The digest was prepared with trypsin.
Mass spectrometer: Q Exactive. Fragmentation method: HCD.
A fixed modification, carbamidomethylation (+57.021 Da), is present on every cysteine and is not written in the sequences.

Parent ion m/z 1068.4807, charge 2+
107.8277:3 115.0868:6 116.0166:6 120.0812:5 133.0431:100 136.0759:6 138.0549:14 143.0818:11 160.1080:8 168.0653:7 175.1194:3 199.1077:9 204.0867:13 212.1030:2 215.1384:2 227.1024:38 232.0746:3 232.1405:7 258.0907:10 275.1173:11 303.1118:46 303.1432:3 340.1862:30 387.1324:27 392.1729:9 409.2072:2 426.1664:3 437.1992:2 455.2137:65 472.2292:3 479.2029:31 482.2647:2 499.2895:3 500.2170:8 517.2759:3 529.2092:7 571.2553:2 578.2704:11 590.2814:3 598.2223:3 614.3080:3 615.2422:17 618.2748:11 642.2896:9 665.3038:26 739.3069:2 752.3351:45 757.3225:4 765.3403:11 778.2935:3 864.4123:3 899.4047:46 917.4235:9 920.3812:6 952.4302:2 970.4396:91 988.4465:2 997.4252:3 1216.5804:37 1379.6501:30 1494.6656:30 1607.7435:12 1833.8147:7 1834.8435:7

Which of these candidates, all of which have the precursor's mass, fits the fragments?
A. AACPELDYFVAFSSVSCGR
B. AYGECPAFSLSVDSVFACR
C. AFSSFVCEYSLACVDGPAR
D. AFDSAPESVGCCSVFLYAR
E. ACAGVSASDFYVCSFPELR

The answer is AACPELDYFVAFSSVSCGR, option A. b and y ions with a match: 20 for A, 1 for B, 1 for C, 1 for D and 5 for E.

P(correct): 99%
Fragment matches:
ion	m/z
a2	115.09
imm. F	120.08
imm. C(cam)	133.04
imm. Y	136.08
b2	143.08
y1	175.12
int. PE-CO	199.11
int. PE	227.10
int. AC	232.07
y2	232.14
int. CP	258.09
a3	275.12
b3	303.11
int. PEL	340.19
int. CPE	387.13
y3	392.17
int. DYF	426.17
int. PELD	455.21
y4	479.20
int. CPEL	500.22
b5	529.21
y5	578.27
int. PELDY	618.27
b6	642.29
y6	665.30
b7-H2O	739.31
y7	752.34
b7	757.32
int. PELDYF	765.34
y8	899.40
y16 2+	917.42
b8	920.38
y9-H2O	952.43
y9	970.44
y17-H2O 2+	988.45
y11	1216.58
y12	1379.65
y13	1494.67
y14	1607.74